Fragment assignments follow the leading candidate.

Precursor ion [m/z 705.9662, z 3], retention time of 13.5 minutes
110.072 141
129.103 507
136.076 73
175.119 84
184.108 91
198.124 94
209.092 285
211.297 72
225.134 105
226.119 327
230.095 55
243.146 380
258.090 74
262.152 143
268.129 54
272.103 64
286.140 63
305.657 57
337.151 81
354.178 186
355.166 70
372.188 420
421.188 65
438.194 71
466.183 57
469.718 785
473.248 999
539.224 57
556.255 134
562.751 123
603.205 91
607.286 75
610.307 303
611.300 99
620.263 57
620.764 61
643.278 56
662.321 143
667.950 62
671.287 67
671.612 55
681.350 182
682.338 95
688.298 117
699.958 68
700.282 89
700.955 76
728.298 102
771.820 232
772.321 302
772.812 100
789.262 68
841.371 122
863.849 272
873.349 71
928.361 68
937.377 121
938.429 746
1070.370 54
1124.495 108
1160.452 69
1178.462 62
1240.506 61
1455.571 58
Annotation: y(1) +R (175.119) | y(2) +S (262.152) | y(4) +PN (473.248) | y(5) +H (610.307) | y(5)^2 (305.657) | y(6) +A (681.350) | y(7) +C[+57.0215] (841.371) | y(7)^2 (421.188) | y(8) +P (938.429) | y(8)^2 (469.718) | y(10) +GE (1124.495) | y(10)^2 (562.751) | y(11)^2 +D (620.263) | y(13)^2 +SE (728.298) | y(14)^2 +S (771.820) | y(16)^2 +EW[+15.9949] (937.377) | y(17)^3 +K (667.950) | b(2) +NK (243.146) | b(3) +E (372.188) | b(10) (1178.462) | y(15)-18^2 (863.849) | b(2)-18 (225.134) | b(2)-17 (226.119) | b(3)-18 (354.178) | b(3)-17 (355.166) | b(4)-18 (556.255) | b(10)-18 (1160.452) | precursor-18^3 (699.958) | int. PC[+57.0215]-28 (230.095) | int. PC[+57.0215] (258.090) | immonium H (110.072) | y(11)^2 isotope (620.764) | y(14)^2 isotope (772.321)
Interpretation: NKEW[+15.9949]SSEDGEPC[+57.0215]AHPNSR - fairly confident
Monoisotopic mass: 2114.8712 Da; Intensity explained: 70%; Bond coverage: 14 of 17; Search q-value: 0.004; From protein: Phosphoenolpyruvate carboxykinase, cytosolic [GTP] (PCK1, P35558); Residues: 388-405; Species: Homo sapiens; Measured neutral mass: 2114.877 Da

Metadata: The specimen is from Homo sapiens. For digestion, trypsin was used. MS instrument: Q Exactive | fragmentation: HCD.